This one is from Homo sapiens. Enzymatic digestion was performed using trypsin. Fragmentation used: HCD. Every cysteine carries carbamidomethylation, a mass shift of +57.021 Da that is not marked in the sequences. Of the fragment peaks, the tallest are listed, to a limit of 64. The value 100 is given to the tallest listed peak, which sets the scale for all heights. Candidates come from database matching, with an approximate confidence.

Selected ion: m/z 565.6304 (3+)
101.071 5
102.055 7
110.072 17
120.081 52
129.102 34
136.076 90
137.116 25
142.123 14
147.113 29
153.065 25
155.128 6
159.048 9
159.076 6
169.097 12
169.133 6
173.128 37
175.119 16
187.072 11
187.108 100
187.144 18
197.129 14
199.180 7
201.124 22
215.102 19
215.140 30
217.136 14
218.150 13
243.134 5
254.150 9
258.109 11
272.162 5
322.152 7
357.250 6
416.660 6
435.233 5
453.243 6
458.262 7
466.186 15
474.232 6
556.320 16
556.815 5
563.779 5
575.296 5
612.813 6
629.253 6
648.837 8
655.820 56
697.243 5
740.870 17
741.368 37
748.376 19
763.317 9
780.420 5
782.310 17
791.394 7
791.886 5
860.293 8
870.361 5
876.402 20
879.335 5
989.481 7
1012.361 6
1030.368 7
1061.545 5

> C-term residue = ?
R = arginine.

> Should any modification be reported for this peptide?
Yes. To be listed: deamidation on N10.

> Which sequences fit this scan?
LTGIPSHILN[+0.9840]SSPSDR
Posterior probability: 99%
Lower-ranked matches: n/a

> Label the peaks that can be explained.
175.119 is y1, 474.232 is y4, 763.317 is y7, 876.402 is y8, 989.481 is y9, 563.779 is y10++, 655.820 is y12++, 740.870 is y14++, 791.394 is y15++, 215.140 is b2, 272.162 is b3, 197.129 is b2-H2O, 254.150 is b3-H2O, 187.144 is a2, 322.152 is PSH internal, 435.233 is IPSH internal, 110.072 is Imm-H

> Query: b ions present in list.
b2 and b3.

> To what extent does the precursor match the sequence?
Using the theoretical m/z of 565.6284, one obtains an error of +3.5 ppm.